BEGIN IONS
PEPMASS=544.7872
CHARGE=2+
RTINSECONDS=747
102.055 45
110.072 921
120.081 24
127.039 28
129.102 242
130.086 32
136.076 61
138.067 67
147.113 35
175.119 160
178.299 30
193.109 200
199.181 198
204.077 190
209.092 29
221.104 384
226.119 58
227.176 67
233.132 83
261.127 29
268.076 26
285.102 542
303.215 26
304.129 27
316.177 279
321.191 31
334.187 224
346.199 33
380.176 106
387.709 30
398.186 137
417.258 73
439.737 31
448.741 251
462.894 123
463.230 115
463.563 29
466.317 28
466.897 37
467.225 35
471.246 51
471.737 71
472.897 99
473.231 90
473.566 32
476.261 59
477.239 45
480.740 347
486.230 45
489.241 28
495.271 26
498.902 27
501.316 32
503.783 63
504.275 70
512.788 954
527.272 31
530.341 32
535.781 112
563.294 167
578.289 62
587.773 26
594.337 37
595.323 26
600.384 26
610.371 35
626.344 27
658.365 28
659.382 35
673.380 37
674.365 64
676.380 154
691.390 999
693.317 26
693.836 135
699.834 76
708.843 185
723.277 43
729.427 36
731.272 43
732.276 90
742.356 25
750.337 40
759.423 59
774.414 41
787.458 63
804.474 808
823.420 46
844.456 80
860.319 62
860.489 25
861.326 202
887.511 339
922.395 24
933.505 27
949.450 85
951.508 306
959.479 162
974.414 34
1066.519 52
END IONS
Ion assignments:
y1 +K: 147.11
y2 +R: 303.22
y5 +SGF: 594.34
y6 +P: 691.39
y6(2+): 346.20
y7 +L: 804.47
y8 +M[Oxidation]: 951.51
y8(2+): 476.26
b2 +HM[Oxidation]: 285.10
b3 +L: 398.19
b8(2+): 471.74
y1-18: 129.10
y1-17: 130.09
y6-18: 673.38
y6-17: 674.37
y8-64: 887.51
y8-18: 933.51
b2-64: 221.10
b3-64: 334.19
b3-18: 380.18
precursor-64(2+): 512.79
precursor-18(2+): 535.78
Imm-H: 110.07
Imm-F: 120.08
Best match: HM[Oxidation]LPSGFRK [confident]
Modifications: oxidation on M2
Intensity explained: 54%
From protein: Large ribosomal subunit protein eL32 (RPL32, P62910)
Organism: Homo sapiens
Measured neutral mass: 1087.560 Da

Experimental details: The sample originates from Homo sapiens. The study assesses protamine isoforms and post-translational modifications in human sperm to find how they differ in infertile men with reduced sperm motility or low sperm count. Sperm from fertile normozoospermic men, infertile asthenozoospermic men and infertile oligoasthenoteratozoospermic men were analysed by top-down and bottom-up LC-MS. These bottom-up runs digest gel-isolated protamine bands with trypsin, chymotrypsin or elastase. Sample details: material: sperm; extract: acid-extracted protamines, gel bands of protamine 1 and 2. Digested with trypsin. Run on Orbitrap Fusion Lumos.